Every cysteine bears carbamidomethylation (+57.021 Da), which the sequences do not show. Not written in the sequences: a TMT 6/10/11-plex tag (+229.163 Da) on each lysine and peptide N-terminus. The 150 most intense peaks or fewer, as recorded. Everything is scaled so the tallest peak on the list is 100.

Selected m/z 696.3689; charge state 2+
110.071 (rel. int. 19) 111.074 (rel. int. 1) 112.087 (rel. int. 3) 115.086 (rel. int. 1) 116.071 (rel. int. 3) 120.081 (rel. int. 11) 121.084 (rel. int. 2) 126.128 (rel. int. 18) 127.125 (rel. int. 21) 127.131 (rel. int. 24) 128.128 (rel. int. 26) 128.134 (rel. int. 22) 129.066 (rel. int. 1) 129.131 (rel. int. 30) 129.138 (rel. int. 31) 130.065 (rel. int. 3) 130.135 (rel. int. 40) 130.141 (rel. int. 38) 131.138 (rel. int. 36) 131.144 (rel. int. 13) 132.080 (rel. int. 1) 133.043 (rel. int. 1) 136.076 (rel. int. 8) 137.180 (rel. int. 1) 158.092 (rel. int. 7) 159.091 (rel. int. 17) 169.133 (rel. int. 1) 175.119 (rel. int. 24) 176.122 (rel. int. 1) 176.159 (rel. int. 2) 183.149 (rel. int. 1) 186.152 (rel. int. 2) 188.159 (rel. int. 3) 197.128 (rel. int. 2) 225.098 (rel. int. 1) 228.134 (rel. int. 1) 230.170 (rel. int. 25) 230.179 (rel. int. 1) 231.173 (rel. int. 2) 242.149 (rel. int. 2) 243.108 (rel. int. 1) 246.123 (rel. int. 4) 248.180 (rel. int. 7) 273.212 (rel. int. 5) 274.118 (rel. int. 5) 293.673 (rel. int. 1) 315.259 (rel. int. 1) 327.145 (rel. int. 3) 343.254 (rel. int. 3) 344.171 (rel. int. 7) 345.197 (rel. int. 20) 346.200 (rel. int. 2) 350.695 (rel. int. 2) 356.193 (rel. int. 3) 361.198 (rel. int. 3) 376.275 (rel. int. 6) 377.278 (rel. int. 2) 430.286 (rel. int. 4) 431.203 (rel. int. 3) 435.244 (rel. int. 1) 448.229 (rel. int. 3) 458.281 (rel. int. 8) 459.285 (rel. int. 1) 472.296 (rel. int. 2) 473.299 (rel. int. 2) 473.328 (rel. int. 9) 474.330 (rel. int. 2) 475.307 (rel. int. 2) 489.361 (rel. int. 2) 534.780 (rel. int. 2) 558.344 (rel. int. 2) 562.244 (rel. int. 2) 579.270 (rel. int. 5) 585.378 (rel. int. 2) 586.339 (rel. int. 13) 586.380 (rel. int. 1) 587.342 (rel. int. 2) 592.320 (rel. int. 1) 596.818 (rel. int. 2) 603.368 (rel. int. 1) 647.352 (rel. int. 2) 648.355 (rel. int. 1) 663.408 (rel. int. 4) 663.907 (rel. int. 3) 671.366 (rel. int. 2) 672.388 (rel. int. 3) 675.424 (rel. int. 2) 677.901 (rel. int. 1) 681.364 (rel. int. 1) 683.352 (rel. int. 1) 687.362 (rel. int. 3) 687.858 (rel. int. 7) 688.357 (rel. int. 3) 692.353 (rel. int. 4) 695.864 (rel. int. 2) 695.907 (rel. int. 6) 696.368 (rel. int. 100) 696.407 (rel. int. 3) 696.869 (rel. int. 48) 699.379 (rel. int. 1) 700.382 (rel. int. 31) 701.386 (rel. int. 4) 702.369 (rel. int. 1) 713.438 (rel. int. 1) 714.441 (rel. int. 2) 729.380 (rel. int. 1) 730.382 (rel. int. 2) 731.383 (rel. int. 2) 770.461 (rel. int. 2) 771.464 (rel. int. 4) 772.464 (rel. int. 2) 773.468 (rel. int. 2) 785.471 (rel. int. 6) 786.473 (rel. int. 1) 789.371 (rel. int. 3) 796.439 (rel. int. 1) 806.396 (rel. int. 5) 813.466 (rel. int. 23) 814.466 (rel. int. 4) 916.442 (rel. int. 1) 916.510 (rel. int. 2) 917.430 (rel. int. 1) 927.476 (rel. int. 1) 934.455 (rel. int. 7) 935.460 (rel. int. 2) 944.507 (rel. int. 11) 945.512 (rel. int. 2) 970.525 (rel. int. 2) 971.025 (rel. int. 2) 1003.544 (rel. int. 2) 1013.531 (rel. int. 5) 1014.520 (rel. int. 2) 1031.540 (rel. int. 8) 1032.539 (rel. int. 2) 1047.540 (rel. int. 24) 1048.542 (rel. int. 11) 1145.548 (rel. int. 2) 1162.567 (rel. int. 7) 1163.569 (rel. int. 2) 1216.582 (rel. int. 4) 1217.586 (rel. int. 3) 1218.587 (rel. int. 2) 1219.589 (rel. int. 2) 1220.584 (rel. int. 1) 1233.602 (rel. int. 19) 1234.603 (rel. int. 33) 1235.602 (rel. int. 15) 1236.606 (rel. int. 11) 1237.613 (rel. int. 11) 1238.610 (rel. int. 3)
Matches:
- DLQNLMSWR - 99%
Modified residues: only the fixed ones
Chemical formula: C58[13C]4H99N16[15N]O17S
Precursor error: +0.2 ppm
Intensity explained: 73%
Cleavages seen: 8 of 8
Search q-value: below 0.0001
Protein match: Neprilysin (Mme, Q61391)
Species: Mus musculus
Measured neutral mass: 1390.723 Da
Explained peaks:
prec²⁺: 696.368
prec²⁺ iso1: 696.869
tag reporter: 130.135
tag reporter: 130.141
tag reporter: 131.138
b4: 700.382
tag reporter: 129.138
tag reporter: 129.131
tag reporter: 128.128
cleaved tag: 230.170
y8: 1047.540
y1: 175.119
tag reporter: 127.131
b5: 813.466
tag reporter: 128.134
tag reporter: 127.125
b1: 345.197
tag reporter: 126.128
imm W: 159.091
b3: 586.339
tag reporter: 131.144
y8 iso1: 1048.542
b6: 944.507
b7: 1031.540
b2: 458.281
y2-NH3: 344.171
y1-NH3: 158.092
prec-NH3²⁺: 687.858
y7: 934.455
a5: 785.471
int(SW): 274.118
y6: 806.396
y4: 579.270
b7-H2O: 1013.531
b4 iso1: 701.386
y5: 692.353
b5 iso1: 814.466
int(SW-CO): 246.123
a2: 430.286
imm R-NH3: 112.087
y3: 448.229
y3-NH3: 431.203
prec-H2O²⁺: 687.362
prec-NH3²⁺ iso1: 688.357
y6-NH3: 789.371
int(LQN): 356.193
a4: 672.388
y2: 361.198
a3: 558.344
b6 iso1: 945.512
b7 iso1: 1032.539
b7-NH3: 1014.520
a6: 916.510
y7 iso1: 935.460
y4-NH3: 562.244
a7: 1003.544
cleaved tag iso1: 231.173
b1 iso1: 346.200
b3 iso1: 587.342
int(LQ): 242.149
y1 iso1: 176.122
y7-NH3: 917.430
int(NL): 228.134
b5-NH3: 796.439
b2 iso1: 459.285
b6-NH3: 927.476
int(QN): 243.108
a5 iso1: 786.473
b4-NH3: 683.352
y7-H2O: 916.442

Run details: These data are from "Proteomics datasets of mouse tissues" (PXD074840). Sample: Mus musculus. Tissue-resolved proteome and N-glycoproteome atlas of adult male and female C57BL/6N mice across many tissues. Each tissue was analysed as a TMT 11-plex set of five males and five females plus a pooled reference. Recorded for this sample: strain: C57BL/6N; sex: male and female mixed in TMT set. The peptides result from digestion with trypsin. Spectra were acquired by HCD fragmentation; the instrument was Orbitrap Exploris 240.